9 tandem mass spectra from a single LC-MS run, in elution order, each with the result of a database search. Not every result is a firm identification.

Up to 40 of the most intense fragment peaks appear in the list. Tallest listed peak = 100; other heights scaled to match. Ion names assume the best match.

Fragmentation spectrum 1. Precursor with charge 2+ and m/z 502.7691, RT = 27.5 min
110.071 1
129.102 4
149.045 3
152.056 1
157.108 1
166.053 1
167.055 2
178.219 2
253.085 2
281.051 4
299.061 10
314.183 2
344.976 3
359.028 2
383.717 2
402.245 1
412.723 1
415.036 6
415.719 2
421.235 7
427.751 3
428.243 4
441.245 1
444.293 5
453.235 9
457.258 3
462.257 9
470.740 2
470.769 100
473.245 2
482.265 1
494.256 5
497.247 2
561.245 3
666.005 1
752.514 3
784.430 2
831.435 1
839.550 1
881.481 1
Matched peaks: 444.293 is y4 | 561.245 is b4 | 415.719 is b6^2+ +IR | 314.183 is y3-NH3 | 784.430 is y7-CH4SO | 497.247 is b4-CH4SO | 470.769 is prec-CH4SO^2+ | 494.256 is prec-NH3^2+
ID: RQM(+15.99)EIRGV [90%]
Chemical formula: C40H73N15O13S
Matched intensity: 55%
From protein: Prolow-density lipoprotein receptor-related protein 1 (LRP1, Q07954)

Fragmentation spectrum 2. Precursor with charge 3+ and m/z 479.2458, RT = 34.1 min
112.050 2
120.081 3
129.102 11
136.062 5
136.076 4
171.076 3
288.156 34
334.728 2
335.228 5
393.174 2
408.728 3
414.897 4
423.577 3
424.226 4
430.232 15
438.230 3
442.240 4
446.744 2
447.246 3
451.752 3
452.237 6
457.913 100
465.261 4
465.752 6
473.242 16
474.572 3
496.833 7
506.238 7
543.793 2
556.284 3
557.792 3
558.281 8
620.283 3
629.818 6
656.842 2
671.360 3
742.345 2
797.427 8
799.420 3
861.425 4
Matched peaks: 506.238 is y4 | 620.283 is y5 +N | 861.425 is y7 +LQ | 288.156 is b4^2+ | 408.728 is b6^2+ +LQ | 465.752 is b7^2+ +N | 557.792 is b9^2+ +PS | 442.240 is y4-CH4SO | 556.284 is y5-CH4SO | 797.427 is y7-CH4SO | 558.281 is b4-NH3 | 671.360 is b5-NH3 | 799.420 is b6-NH3 | 457.913 is prec-CH4SO^3+ | 473.242 is prec-H2O^3+ | 120.081 is imm. F
ID: RRFDLQNPSRM(+15.99) [90%]
Chemical formula: C59H98N22O18S
Matched intensity: 66%
From protein: SWI/SNF complex subunit SMARCC1 (SMARCC1, Q92922)

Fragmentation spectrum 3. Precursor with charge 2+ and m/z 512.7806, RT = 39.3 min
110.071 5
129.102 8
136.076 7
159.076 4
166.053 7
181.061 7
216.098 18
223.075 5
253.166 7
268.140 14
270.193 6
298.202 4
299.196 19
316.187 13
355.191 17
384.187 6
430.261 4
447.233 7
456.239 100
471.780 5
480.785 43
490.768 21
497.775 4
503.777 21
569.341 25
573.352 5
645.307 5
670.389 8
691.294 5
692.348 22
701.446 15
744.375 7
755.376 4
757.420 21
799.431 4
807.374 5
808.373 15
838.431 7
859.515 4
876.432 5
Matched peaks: 316.187 is y3 +PSL | 569.341 is y5 +PR | 670.389 is y6 +T | 757.420 is y7 +S | 268.140 is b2 +(-17.03)-QR | 355.191 is b6^2+ | 447.233 is b8^2+ +PS | 692.348 is b6-NH3 | 876.432 is b8-NH3 | 503.777 is prec-H2O^2+
ID: (-17.03)-QRSTPRPSL [99%]
Chemical formula: C43H73N15O14
Matched intensity: 30%
From protein: Mastermind-like protein 2 (MAML2, Q8IZL2)

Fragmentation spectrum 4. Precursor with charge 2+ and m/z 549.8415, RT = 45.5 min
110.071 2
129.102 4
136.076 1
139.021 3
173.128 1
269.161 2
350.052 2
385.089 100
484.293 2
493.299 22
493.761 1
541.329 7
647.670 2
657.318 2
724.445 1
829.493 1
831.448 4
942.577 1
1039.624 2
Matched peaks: nothing assigned
ID: unassigned

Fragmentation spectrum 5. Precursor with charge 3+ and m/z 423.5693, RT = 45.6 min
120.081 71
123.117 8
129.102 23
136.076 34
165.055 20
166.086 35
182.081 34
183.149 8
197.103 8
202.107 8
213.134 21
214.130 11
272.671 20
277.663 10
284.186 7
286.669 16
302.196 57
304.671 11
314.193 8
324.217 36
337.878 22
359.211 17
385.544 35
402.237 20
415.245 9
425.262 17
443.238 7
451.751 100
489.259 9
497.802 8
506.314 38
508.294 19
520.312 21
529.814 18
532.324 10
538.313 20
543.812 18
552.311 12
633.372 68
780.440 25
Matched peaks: 166.086 is y1 +F | 532.324 is y4 +RPL | 633.372 is y5 +T | 780.440 is y6 +F | 214.130 is b2 +GR | 489.259 is b4 +M(+15.99)K | 552.311 is b9^2+ | 197.103 is b2-NH3 | 425.262 is b4-CH4SO | 402.237 is prec-CH4SO^3+ | 120.081 is imm. F
ID: GRM(+15.99)KFTRPLF [99%]
Chemical formula: C58H93N17O13S
Matched intensity: 30%
From protein: Leukotriene A-4 hydrolase (LTA4H, P09960)

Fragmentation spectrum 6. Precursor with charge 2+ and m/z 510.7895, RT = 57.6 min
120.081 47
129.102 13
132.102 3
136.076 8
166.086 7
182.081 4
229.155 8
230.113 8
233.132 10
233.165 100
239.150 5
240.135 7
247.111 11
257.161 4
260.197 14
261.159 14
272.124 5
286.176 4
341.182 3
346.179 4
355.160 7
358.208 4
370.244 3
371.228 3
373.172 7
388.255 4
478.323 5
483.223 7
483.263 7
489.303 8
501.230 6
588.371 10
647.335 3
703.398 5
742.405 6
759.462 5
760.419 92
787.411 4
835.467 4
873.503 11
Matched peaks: 132.102 is y1 +I | 260.197 is y2 +K | 388.255 is y3 +Q | 489.303 is y4 +T | 588.371 is y5 +V | 703.398 is y6 +D | 760.419 is y7 +G | 873.503 is y8 +I | 261.159 is b2 +FI | 370.244 is y3-H2O | 371.228 is y3-NH3 | 286.176 is y5-NH3^2+ | 742.405 is y7-H2O | 233.165 is a2 | 230.113 is int(TQ) | 257.161 is int(QK) | 272.124 is int(GDV) | 358.208 is int(TQK) | 373.172 is int(GDVT) | 120.081 is imm. F
ID: FIGDVTQKI [99%]
Chemical formula: C47H77N11O14
Matched intensity: 73%
From protein: YEATS domain-containing protein 2 (YEATS2, Q9ULM3)

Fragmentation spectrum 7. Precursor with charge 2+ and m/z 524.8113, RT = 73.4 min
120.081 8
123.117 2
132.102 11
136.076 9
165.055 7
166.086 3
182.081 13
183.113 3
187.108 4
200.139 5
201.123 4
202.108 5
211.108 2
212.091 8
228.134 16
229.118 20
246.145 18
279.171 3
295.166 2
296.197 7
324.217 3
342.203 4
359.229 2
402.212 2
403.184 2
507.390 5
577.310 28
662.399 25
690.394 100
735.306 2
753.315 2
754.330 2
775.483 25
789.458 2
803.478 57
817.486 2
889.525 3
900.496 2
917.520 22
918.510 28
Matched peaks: 132.102 is y1 +L | 246.145 is y2 +N | 359.229 is y3 +L | 577.310 is b5 | 690.394 is b6 +I | 803.478 is b7 +L | 917.520 is b8 +N | 228.134 is y2-H2O | 229.118 is y2-NH3 | 342.203 is y3-NH3 | 900.496 is b8-NH3 | 662.399 is a6 | 775.483 is a7 | 889.525 is a8 | 136.076 is imm. Y
ID: RIYSGILNL [99%]
Chemical formula: C48H81N13O13
Matched intensity: 73%
From protein: Plasma kallikrein (KLKB1, P03952)

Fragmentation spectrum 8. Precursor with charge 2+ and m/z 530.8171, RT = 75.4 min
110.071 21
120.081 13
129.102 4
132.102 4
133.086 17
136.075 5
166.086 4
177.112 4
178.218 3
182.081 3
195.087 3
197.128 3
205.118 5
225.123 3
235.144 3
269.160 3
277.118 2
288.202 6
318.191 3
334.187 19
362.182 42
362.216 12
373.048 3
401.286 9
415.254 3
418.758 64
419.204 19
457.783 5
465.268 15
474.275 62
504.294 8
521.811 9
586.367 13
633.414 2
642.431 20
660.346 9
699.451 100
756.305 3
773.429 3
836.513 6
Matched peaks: 132.102 is y1 +I | 288.202 is y2 +R | 401.286 is y3 +L | 642.431 is y5 +LQ | 699.451 is y6 +G | 836.513 is y7 +H | 418.758 is y7^2+ | 225.123 is b2 +(-17.03)-QL | 362.182 is b3 +H | 419.204 is b4 +G | 660.346 is b6 +LQ | 773.429 is b7 +L | 465.268 is b8^2+ +R | 197.128 is a2 | 334.187 is a3 | 521.811 is prec-H2O^2+ | 195.087 is int(HG) | 110.071 is imm. H
ID: (-17.03)-QLHGLQLRI [99%]
Chemical formula: C48H81N15O12
Matched intensity: 66%
From protein: RNA cytosine C(5)-methyltransferase NSUN2 (NSUN2, Q08J23)

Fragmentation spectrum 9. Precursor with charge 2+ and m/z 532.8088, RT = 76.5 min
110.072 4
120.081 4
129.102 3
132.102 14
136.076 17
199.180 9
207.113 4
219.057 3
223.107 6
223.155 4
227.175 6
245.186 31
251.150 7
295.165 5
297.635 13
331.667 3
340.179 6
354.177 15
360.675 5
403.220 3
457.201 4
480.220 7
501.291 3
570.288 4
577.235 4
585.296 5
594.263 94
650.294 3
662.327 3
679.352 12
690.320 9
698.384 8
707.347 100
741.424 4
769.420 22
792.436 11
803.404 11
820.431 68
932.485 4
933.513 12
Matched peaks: 132.102 is y1 +I | 245.186 is y2 +L | 251.150 is b2 +HI | 480.220 is b4 +DN | 594.263 is b5 +N | 297.635 is b5^2+ | 707.347 is b6 +I | 354.177 is b6^2+ | 820.431 is b7 +L | 933.513 is b8 +L | 227.175 is y2-H2O | 577.235 is b5-NH3 | 690.320 is b6-NH3 | 803.404 is b7-NH3 | 223.155 is a2 | 679.352 is a6 | 792.436 is a7 | 457.201 is int(IDNN) | 110.072 is imm. H
ID: HIDNNILLI [99%]
Chemical formula: C48H81N13O14
Matched intensity: 78%
From protein: Transmembrane protein 131 (TMEM131, Q92545)

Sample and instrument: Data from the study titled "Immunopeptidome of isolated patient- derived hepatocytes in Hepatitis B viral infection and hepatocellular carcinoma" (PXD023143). The sample was sourced from Homo sapiens. Sample conditions: extract: HLA-I bound peptides (immunoprecipitation). Undigested sample; no protease applied. Instrument: Orbitrap Fusion Lumos (fragmentation by HCD).